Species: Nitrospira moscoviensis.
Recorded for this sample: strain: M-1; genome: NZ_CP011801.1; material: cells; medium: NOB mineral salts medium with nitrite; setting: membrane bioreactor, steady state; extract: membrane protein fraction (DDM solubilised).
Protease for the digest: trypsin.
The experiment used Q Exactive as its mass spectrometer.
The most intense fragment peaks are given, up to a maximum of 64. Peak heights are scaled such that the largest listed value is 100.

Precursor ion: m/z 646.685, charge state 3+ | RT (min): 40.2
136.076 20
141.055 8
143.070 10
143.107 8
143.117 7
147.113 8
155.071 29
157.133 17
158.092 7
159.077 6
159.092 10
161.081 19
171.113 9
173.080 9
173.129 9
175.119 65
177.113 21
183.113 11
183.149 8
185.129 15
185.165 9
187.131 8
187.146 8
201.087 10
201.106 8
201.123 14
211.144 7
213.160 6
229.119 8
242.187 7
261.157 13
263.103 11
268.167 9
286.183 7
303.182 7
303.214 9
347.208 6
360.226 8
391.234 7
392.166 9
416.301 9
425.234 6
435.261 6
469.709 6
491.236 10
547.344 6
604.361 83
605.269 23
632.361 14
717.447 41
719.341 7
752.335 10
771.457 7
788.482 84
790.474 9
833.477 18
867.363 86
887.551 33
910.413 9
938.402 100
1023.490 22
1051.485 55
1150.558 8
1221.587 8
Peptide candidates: {"(fo)-SARDFFDALVALGMLKR": "50%", "S(fo)ARDFFDALVALGMLKR": "15%"}
Same sequence; the site is what is uncertain.
Peak identities for the leading candidate:
- b8, 938.402
- b7, 867.363
- y7, 788.482
- y5, 604.361
- y1, 175.119
- b9, 1051.485
- y6, 717.447
- y8, 887.551
- b5, 605.269
- a9, 1023.490
- AL-CO internal, 157.133
- AL internal, 185.129
- DF internal, 263.103
- b6, 752.335
- LV-CO internal, 185.165
- VA internal, 171.113
- y2, 303.214
- y3, 416.301
- a8, 910.413
- b11, 1221.587
- b10, 1150.558
- y1-NH3, 158.092
- VA-CO internal, 143.117
- y7-NH3, 771.457
- LK internal, 242.187
- y4, 547.344
- LV internal, 213.160
- a2, 159.077
- b8^2, 469.709